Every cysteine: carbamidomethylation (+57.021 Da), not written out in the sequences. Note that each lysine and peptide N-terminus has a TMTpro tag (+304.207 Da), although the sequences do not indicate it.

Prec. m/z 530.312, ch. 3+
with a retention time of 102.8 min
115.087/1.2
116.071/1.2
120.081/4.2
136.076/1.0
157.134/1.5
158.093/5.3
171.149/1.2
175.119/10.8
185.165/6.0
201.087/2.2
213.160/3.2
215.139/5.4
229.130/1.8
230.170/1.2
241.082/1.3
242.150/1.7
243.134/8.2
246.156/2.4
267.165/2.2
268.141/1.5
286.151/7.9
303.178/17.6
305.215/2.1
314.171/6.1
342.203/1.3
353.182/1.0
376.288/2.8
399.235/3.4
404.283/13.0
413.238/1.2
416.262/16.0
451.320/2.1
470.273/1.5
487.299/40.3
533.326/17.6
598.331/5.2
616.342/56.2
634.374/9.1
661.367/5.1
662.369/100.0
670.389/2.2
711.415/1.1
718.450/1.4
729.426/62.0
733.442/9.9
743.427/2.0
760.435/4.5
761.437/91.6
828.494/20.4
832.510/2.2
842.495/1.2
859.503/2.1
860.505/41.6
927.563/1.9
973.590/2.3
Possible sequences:
- VEEVVLEAIGAR - firm, 99%
Chemical formula: C64[13C]7H122N16[15N]2O22
Intensity explained: 94%
Bond coverage: 11 of 11
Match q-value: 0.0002
Measured neutral mass: 1587.914 Da
Order taken from the database: none
Fragment assignments:
y1-NH3	158.093
y1	175.119
int VL-CO	185.165
int EA	201.087
int VL	213.160
int LE-CO	215.139
y2-NH3	229.130
int AIG	242.150
int LE	243.134
y2	246.156
y3-NH3	286.151
y3	303.178
cleaved tag	305.215
int LEA	314.171
int VLE	342.203
a1	376.288
y4-NH3	399.235
b1	404.283
int VLEA	413.238
y4	416.262
y5-NH3	470.273
y5	487.299
b2	533.326
y6-H2O	598.331
y6	616.342
a3	634.374
b3	662.369
y7-H2O	711.415
y7	729.426
a4	733.442
b4-H2O	743.427
b4	761.437
y8	828.494
a5	832.510
b5-H2O	842.495
b5	860.505
y9	927.563
b6	973.590

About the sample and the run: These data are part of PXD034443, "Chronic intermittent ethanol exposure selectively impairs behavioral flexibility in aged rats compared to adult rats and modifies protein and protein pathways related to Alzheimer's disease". Source organism: Rattus norvegicus. Sample conditions: material: hippocampus; time: young adult (8 weeks old at start); tmt mix: ethanol gavage and water gavage rats; fraction: 2. The sample was digested using trypsin. The experiment used Q Exactive HF as its mass spectrometer.